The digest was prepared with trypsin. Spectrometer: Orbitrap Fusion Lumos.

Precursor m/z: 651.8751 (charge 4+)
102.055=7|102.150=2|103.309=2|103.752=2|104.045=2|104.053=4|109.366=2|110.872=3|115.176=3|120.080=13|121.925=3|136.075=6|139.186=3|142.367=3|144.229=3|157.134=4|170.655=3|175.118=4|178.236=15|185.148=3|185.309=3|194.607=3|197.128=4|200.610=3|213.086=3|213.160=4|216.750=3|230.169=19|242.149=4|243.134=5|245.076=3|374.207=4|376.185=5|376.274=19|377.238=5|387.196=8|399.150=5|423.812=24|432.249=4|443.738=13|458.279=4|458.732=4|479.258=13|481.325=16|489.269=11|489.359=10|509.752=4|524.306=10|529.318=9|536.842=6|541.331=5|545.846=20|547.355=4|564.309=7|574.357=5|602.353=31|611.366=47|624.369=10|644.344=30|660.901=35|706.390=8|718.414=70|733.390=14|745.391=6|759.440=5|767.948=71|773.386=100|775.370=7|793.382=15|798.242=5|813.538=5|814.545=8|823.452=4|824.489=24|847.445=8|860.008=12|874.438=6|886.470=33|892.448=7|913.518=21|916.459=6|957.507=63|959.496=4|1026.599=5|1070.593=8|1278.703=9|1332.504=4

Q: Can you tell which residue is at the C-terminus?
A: The residue is lysine (K).

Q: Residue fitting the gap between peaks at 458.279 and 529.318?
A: Gap of 71.039 observed, consistent with residue mass 71.037 for alanine (A).

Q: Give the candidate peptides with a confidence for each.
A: (+229.16)-DLADELALVDVMEDK(+229.16)LK(+229.16), confident

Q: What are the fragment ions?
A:
376.274 y1
489.359 y2
423.812 y3++
481.325 y4++
545.846 y5++
611.366 y6++
660.901 y7++
718.414 y8++
767.948 y9++
824.489 y10++
860.008 y11++
458.279 b2
529.318 b3
644.344 b4
773.386 b5
886.470 b6
957.507 b7
1070.593 b8
536.842 y5-H2O++
759.440 y9-NH3++
745.391 a5
213.160 LV internal
243.134 EL internal
245.076 DE internal
102.055 imm E
104.053 imm M
230.169 tag ion

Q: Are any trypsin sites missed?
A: Missed cleavage count: 1; located after K15.